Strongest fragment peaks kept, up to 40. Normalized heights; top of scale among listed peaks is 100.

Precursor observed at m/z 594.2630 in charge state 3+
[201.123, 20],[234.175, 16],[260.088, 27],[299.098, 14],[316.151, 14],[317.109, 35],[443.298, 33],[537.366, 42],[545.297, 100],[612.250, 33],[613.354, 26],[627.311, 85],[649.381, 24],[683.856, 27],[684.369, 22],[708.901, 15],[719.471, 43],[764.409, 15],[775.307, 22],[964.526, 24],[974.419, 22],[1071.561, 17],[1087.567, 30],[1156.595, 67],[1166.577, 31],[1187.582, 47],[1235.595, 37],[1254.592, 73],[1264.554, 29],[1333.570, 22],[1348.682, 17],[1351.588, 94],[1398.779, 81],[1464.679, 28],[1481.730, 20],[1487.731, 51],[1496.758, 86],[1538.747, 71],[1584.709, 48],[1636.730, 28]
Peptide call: GSGDISSDSIDHS[+79.9663]PAKK
Certainty: 98%
Mods: phosphorylation on S13 | Calculated mass: 1779.7676 Da | Error: -0.3 ppm | Bond coverage: 5 of 16 | Protein match: Histone-lysine N-methyltransferase SUV39H2 (SUV39H2, Q9H5I1) | Position in protein: 376-392 | Protein's organism: Homo sapiens | Stretches of unproven order: G1-S2, G3-D4, S7-S13, P14-K17
Peak labels:
[201.123, 20] (n/a),[234.175, 16] (n/a),[260.088, 27] (int(SGD)),[299.098, 14] (b4-H2O),[316.151, 14] (int(DIS)),[317.109, 35] (b4),[443.298, 33] (y4),[537.366, 42] (n/a),[545.297, 100] (n/a),[612.250, 33] (n/a),[613.354, 26] (n/a),[627.311, 85] (y12-H3PO4++),[649.381, 24] (y6-H3PO4),[683.856, 27] (y13-H3PO4++),[684.369, 22] (n/a),[708.901, 15] (n/a),[719.471, 43] (n/a),[764.409, 15] (y7-H3PO4),[775.307, 22] (n/a),[964.526, 24] (y9-H3PO4),[974.419, 22] (n/a),[1071.561, 17] (n/a),[1087.567, 30] (n/a),[1156.595, 67] (n/a),[1166.577, 31] (y11-H3PO4),[1187.582, 47] (n/a),[1235.595, 37] (n/a),[1254.592, 73] (n/a),[1264.554, 29] (y11),[1333.570, 22] (y12-H2O),[1348.682, 17] (n/a),[1351.588, 94] (y12),[1398.779, 81] (n/a),[1464.679, 28] (y13),[1481.730, 20] (y14-H3PO4),[1487.731, 51] (n/a),[1496.758, 86] (n/a),[1538.747, 71] (y15-H3PO4),[1584.709, 48] (n/a),[1636.730, 28] (y15)

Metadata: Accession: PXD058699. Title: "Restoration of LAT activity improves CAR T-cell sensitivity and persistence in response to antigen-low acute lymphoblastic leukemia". The biological material was derived from Homo sapiens. Proteolytic enzyme: trypsin. The experiment used Q Exactive HF-X as its mass spectrometer. Peaks come from MaxQuant's processed lists, in which most multiply charged fragments are given as 1+.